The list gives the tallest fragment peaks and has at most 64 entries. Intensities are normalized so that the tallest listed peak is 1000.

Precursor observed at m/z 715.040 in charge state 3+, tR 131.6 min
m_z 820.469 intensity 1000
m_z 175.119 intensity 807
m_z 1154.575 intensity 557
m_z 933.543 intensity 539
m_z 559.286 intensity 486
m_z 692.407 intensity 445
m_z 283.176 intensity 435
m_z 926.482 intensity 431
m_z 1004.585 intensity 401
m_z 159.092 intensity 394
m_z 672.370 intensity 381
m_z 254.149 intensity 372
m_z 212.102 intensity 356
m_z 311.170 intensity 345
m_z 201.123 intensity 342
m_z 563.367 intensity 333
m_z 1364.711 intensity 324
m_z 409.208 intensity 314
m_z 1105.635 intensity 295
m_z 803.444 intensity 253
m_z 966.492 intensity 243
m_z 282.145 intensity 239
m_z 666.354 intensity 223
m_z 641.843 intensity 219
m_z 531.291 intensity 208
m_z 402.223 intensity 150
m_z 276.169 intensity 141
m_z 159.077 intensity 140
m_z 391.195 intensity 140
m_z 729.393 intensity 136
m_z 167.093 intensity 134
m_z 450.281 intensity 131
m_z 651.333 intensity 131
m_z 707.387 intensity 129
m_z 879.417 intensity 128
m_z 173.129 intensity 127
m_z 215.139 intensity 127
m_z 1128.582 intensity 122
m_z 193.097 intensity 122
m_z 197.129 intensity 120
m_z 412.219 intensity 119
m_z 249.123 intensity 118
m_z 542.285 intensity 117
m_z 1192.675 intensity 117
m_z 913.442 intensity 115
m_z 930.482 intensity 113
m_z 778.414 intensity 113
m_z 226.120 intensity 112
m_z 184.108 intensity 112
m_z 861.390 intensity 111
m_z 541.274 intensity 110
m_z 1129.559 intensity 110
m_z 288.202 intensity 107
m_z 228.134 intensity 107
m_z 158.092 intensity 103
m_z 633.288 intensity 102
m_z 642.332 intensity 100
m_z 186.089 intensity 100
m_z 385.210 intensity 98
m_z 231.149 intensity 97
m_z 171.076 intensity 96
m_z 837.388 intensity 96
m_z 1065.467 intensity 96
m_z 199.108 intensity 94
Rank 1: KMSATFIGN(+0.98)STAIQELFKR
Confidence: 0.95
Modified residues: deamidation on N9; Molecular formula: C95H155N25O29S; Bond coverage: 10 of 18
Labelled peaks: 158.092 = y(1)-NH3; 175.119 = y(1); 402.223 = y(6)-NH3++; 450.281 = y(3); 563.367 = y(4); 692.407 = y(5); 803.444 = y(6)-NH3; 820.469 = y(6); 933.543 = y(7); 1004.585 = y(8); 1105.635 = y(9); 1192.675 = y(10); 1364.711 = y(12)

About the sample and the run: Material from Homo sapiens was analysed. Recorded for this sample: material: lymph node metastasis tissue; clinical group: metastatic melanoma; extract: tryptic peptides, SCX fractionated; method: nano-LC C18, Q Exactive top10 DDA; fraction: SCX fraction 500 mM KCl. Dissociation method: HCD.